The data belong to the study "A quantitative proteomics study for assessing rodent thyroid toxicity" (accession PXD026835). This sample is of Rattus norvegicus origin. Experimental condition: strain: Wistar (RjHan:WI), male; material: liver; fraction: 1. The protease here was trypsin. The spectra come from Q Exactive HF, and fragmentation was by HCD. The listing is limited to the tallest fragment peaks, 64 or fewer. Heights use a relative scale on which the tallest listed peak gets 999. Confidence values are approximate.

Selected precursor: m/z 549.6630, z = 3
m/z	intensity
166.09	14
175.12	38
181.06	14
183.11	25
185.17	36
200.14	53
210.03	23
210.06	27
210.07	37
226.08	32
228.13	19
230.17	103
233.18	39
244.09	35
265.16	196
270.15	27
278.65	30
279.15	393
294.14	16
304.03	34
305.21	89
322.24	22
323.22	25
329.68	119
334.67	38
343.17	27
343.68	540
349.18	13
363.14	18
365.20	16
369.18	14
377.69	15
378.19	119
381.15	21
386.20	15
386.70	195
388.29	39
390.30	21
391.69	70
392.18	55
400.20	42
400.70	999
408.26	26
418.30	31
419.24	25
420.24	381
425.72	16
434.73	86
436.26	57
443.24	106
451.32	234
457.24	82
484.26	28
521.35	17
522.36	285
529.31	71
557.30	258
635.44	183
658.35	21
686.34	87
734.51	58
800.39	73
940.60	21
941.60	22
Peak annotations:
y1 +K(tmtpro): 451.32
y2 +A: 522.36
y3 +I: 635.44
y4 +V: 734.51
b1 +(tmtpro)-D: 420.24
b2 +H: 557.30
b2^2: 279.15
b3 +E: 686.34
b3^2: 343.68
b4 +N: 800.39
b4^2: 400.70
b5^2 +I: 457.24
b2-H2O^2: 270.15
b3-H2O^2: 334.67
b4-H2O^2: 391.69
b4-NH3^2: 392.18
a2: 529.31
a3: 658.35
int. NI-CO: 200.14
int. EN-H2O: 226.08
int. NI: 228.13
int. EN: 244.09
int. HEN-H2O: 363.14
int. HEN: 381.15
cleaved tag: 305.21
Interpretation: (tmtpro)-DHENIVIAK(tmtpro), 0.99
Elemental formula: C61[13C]14H125N15[15N]4O21; Calculated monoisotopic mass: 1645.9649 Da; Precursor error: +1.4 ppm; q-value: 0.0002; Taxon: Rattus norvegicus; Observed mass: 1645.967 Da; Residues the ladder does not order: none